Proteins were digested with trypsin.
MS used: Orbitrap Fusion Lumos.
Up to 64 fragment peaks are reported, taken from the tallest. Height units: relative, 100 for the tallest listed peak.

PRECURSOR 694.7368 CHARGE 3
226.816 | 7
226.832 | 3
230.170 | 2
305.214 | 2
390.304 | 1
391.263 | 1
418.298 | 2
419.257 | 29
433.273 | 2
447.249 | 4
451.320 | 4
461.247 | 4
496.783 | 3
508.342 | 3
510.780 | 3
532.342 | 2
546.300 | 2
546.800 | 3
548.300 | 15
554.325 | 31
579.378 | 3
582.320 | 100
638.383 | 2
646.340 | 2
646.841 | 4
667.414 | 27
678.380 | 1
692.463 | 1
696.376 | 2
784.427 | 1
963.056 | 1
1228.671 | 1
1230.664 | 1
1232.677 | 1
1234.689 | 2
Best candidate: (tmtpro)-GVHEGHVAAEVIAGK(tmtpro), probability 90%
Chemical formula: C80[13C]14H154N22[15N]4O26 | Calculated monoisotopic mass: 2081.1879 Da | Explained intensity: 9% | Order not fixed by the main ion series: G1-G5, A9-E10
Identified fragments: 451.320 [y1], 508.342 [y2], 579.378 [y3], 692.463 [y4], 784.427 [b5], 461.247 [b6++], 510.780 [b7++], 546.300 [b8++], 646.340 [b10++], 305.214 [cleaved tag]